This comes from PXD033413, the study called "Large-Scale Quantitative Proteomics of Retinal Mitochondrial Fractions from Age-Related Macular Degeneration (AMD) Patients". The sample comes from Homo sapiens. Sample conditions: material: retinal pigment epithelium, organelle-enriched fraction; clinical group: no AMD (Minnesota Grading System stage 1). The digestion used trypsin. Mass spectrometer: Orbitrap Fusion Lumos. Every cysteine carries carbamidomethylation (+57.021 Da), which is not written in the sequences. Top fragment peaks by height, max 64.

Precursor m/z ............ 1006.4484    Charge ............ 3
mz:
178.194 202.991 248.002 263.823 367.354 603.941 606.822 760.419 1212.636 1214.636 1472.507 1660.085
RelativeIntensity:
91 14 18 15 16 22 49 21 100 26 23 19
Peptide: CSVCKMVIYCDQTCQKTHWFTHK
Chance of being right: 60%
Alternatives: none in contention
Peak annotations:
- 606.822: y9 2+
- 1212.636: y9